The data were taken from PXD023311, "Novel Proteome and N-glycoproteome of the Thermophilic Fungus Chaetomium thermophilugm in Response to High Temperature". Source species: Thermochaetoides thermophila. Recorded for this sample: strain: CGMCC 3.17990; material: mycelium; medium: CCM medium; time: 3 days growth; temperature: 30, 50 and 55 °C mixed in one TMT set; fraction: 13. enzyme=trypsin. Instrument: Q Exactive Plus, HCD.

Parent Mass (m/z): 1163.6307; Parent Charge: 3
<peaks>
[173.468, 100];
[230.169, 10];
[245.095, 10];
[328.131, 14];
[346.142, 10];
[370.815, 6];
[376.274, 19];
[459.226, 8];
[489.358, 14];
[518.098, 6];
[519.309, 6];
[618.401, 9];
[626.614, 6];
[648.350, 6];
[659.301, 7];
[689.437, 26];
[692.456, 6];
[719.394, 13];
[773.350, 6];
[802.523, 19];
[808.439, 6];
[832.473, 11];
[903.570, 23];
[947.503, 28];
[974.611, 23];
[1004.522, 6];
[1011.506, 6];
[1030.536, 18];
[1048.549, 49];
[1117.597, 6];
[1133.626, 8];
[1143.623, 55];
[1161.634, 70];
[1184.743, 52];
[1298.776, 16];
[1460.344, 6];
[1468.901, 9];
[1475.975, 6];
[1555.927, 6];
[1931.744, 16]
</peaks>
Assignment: [TMT6plex]-AFAEALDTIPM[Oxidation]TLAENSGLNPIATLAEIK[TMT6plex]
Probability: 99%
Modifications: a TMT 6/10/11-plex tag on the N-terminus, oxidation on M11 and a TMT 6/10/11-plex tag on K29 | Calculated mass: 3487.8890 Da | Intensity explained: 74% | Backbone bonds with an ion: 18 of 28 | Species: Chaetomium thermophilum | Stretches of unproven order: A1-A3, P10-N16, G18-L19, P21-I22
Peaks accounted for: cleaved tag = 230.169 | int(PM[Oxidation]) = 245.095 | int(PM[Oxidation]T-18) = 328.131 | int(PM[Oxidation]T) = 346.142 | y1 = 376.274 | int(TIPM[Oxidation]) = 459.226 | y2 = 489.358 | b3 = 519.309 | y3 = 618.401 | b4 = 648.350 | int(PM[Oxidation]TLAE) = 659.301 | y4 = 689.437 | b5 = 719.394 | y5 = 802.523 | b6 = 832.473 | y6 = 903.570 | b7 = 947.503 | y7 = 974.611 | b8-18 = 1030.536 | b8 = 1048.549 | b9-18 = 1143.623 | b9 = 1161.634 | y9 = 1184.743 | y10 = 1298.776 | y12 = 1468.901 | y13 = 1555.927